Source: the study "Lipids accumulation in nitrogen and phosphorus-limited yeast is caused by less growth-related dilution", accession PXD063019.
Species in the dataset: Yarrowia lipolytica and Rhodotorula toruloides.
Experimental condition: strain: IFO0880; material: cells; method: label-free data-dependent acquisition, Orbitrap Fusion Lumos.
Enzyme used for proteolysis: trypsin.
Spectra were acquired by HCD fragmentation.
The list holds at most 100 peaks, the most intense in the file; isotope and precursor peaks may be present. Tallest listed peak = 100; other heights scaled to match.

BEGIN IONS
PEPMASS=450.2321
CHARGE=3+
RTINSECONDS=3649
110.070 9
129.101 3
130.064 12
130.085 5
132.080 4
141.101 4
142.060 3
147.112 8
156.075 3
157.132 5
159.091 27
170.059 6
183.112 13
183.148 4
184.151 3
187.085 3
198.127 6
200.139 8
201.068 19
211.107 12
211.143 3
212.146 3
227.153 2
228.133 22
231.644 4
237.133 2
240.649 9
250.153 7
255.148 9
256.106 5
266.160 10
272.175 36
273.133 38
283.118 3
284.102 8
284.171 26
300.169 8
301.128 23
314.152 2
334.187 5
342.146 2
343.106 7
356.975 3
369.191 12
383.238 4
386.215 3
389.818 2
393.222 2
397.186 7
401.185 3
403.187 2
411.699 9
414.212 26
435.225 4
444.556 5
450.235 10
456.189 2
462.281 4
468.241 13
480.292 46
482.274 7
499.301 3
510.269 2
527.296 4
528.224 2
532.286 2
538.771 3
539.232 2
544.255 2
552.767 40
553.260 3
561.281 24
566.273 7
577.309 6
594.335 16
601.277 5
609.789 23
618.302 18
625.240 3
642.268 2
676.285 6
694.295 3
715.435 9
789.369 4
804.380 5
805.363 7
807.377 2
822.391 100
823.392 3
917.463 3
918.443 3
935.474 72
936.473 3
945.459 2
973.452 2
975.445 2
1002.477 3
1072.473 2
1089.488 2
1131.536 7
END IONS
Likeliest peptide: INWIC(+125.05)NPVHK
Match probability: 0.99
Other contenders: n/a
Mass error: -1.0 ppm
Cleavages seen: 9 of 9
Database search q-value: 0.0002
Order not shown by the fragments: none
Marked peaks: {"147.11": "y1", "284.17": "y2", "383.24": "y3", "480.29": "y4", "240.65": "y4^2", "594.34": "y5", "822.39": "y6", "411.70": "y6^2", "935.47": "y7", "468.24": "y7^2", "561.28": "y8^2", "618.30": "y9^2", "228.13": "b2", "414.21": "b3", "527.30": "b4", "129.10": "y1-H2O", "130.09": "y1-NH3", "266.16": "y2-H2O", "462.28": "y4-H2O", "577.31": "y5-NH3", "805.36": "y6-NH3", "403.19": "y6-NH3^2", "918.44": "y7-NH3", "552.77": "y8-NH3^2", "609.79": "y9-NH3^2", "211.11": "b2-NH3", "397.19": "b3-NH3", "510.27": "b4-NH3", "200.14": "a2", "386.22": "a3", "499.30": "a4", "444.56": "parent-NH3^3", "237.13": "internal VH", "272.18": "internal WI-CO", "273.13": "internal NW-CO", "300.17": "internal WI", "301.13": "internal NW", "314.15": "internal IC(+125.05)-CO", "334.19": "internal PVH", "342.15": "internal IC(+125.05)", "343.11": "internal C(+125.05)N", "456.19": "internal IC(+125.05)N", "528.22": "internal WIC(+125.05)", "642.27": "internal NWIC(+125.05)", "110.07": "immonium H", "159.09": "immonium W", "823.39": "y6+i", "936.47": "y7+i"}